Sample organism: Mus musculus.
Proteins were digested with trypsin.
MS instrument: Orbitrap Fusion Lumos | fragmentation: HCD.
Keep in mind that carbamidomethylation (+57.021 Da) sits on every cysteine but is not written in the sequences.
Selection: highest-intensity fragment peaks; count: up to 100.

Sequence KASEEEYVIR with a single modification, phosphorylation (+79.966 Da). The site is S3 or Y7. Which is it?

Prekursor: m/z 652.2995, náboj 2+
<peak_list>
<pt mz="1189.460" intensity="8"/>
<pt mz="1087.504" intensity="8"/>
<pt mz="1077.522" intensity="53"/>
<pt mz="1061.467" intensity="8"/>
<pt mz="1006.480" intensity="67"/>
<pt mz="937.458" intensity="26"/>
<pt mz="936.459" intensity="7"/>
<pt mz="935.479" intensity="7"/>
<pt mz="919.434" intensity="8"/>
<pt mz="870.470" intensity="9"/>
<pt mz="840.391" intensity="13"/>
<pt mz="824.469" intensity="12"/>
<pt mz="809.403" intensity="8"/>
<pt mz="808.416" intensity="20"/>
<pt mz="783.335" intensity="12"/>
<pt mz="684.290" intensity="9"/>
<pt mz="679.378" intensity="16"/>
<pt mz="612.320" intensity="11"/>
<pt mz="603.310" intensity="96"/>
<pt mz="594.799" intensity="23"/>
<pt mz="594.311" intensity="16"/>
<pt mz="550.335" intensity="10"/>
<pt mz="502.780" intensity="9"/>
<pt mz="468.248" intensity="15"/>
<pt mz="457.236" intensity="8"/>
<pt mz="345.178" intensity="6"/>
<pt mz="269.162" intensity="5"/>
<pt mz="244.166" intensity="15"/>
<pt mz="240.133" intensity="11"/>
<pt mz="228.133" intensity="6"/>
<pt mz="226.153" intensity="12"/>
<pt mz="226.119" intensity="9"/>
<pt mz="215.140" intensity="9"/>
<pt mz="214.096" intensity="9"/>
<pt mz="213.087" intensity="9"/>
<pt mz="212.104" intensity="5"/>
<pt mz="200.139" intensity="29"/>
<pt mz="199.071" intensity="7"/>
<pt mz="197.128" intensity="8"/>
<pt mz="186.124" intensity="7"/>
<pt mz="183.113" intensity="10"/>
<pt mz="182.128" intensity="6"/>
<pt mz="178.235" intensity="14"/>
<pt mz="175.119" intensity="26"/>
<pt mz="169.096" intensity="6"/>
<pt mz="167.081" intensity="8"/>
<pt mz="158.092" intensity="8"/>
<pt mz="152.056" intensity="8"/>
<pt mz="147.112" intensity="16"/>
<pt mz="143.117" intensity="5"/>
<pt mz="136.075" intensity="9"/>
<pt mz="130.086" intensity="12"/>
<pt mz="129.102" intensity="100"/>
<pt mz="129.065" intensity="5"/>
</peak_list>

Fits S3, not Y7: y_5+ at 679.378, y_6+ at 808.416 and y_7+ at 937.458. Localized to S3: KAS(ph)EEEYVIR.

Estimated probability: 99%
Matched peaks: 175.119: y_1+ +R, 550.335: y_4+ +YVI, 679.378: y_5+ +E, 808.416: y_6+ +E, 937.458: y_7+ +E, 200.139: b_2+ +KA, 158.092: y_1-NH3+, 1006.480: y_8-H3PO4+, 1077.522: y_9-H3PO4+, 182.128: b_2-H2O+, 183.113: b_2-NH3+, 269.162: b_3-H3PO4+, 603.310: precursor-H3PO4++, 136.075: imm Y